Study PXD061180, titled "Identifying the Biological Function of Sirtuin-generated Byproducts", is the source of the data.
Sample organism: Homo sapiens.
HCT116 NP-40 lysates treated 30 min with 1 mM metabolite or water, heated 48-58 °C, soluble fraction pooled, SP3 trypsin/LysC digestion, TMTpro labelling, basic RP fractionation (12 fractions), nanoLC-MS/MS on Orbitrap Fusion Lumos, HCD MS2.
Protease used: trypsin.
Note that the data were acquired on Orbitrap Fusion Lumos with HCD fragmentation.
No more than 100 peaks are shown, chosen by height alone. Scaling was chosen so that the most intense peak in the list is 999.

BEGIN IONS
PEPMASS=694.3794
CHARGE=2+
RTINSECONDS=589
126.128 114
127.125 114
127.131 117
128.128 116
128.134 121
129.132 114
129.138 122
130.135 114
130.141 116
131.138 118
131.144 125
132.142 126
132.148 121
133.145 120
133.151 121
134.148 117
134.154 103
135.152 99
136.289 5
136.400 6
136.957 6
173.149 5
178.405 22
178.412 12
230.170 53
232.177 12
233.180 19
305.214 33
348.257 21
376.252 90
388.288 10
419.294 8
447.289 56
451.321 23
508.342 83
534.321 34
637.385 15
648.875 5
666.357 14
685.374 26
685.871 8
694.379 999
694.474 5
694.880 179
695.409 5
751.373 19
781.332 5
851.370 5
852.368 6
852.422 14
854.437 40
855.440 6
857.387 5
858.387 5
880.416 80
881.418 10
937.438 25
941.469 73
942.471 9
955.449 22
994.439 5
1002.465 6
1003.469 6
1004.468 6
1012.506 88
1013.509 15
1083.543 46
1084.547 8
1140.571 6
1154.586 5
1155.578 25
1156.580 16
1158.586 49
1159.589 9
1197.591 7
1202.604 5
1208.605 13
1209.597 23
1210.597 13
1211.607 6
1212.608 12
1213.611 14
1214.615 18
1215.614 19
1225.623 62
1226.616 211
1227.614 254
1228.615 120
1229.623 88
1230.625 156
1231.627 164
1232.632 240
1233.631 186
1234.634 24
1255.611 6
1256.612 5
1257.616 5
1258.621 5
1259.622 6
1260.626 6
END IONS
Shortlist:
- (tmtpro)-AASC(cam)GEGK(tmtpro) (99%)
Mods: a TMTpro tag on the N-terminus, carbamidomethylation on C4 and a TMTpro tag on K8; Elemental formula: C45[13C]14H100N12[15N]4O19S; Matched intensity: 66%; Protein match: Anamorsin (CIAPIN1, Q6FI81); Protein's organism: Homo sapiens; Observed mass: 1386.744 Da
What each peak is:
mz,ion
694.379,p++
694.880,p++ iso1
132.142,reporter ion
131.144,reporter ion
129.138,reporter ion
132.148,reporter ion
128.134,reporter ion
133.151,reporter ion
133.145,reporter ion
131.138,reporter ion
134.148,reporter ion
127.131,reporter ion
128.128,reporter ion
130.141,reporter ion
130.135,reporter ion
126.128,reporter ion
129.132,reporter ion
127.125,reporter ion
134.154,reporter ion
135.152,reporter ion
376.252,b1
1012.506,y7
508.342,y2
880.416,b6
941.469,y6
447.289,b2
854.437,y5
534.321,b3
305.214,intact tag
685.374,p-H2O++
937.438,b7
451.321,y1
348.257,a1
751.373,b5
637.385,y3
1013.509,y7 iso1
852.422,a6
881.418,b6 iso1
942.471,y6 iso1
419.294,a2
685.871,p-H2O++ iso1
855.440,y5 iso1